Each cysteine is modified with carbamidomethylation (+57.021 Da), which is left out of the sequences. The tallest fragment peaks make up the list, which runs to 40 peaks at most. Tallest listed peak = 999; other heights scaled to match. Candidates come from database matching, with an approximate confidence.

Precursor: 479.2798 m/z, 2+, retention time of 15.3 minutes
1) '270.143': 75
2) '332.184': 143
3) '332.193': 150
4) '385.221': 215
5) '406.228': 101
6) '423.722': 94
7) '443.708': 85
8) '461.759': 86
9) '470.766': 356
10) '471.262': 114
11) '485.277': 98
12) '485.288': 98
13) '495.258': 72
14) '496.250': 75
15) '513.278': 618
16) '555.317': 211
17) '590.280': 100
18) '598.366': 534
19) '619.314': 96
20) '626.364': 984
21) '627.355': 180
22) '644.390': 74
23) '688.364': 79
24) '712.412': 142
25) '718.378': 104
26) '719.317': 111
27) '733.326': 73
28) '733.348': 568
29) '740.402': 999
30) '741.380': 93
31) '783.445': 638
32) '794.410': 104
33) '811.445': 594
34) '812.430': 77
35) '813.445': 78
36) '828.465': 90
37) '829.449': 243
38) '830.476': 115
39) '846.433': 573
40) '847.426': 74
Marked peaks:
b6	740.402
b5	626.364
a7	783.445
b4	513.278
b7	811.445
a5	598.366
p-17^2	470.766
b3	385.221
y3	332.193
a6	712.412
b7-17	794.410
b7^2	406.228
a4	485.288
y6	688.364
b4-17	496.250
Top hit: LRDQINAK
Probability: 99%
Formula: C40H72N14O13 | Monoisotopic mass: 956.5403 Da | Error: +4.9 ppm | Matched intensity: 61% | Cleavages seen: 6 of 7 | Protein's organism: Candidatus Lokiarchaeum | Stretches of unproven order: L1-R2

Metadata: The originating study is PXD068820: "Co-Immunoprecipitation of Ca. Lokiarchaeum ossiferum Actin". The sample originates from Candidatus Lokiarchaeum ossiferum. The sample: material: formaldehyde-crosslinked cell lysate; treatment: anti-Lokiactin antibody pull-down; extract: immunoprecipitation, on-bead digest. Protein cleavage by trypsin. Which instrument? timsTOF HT.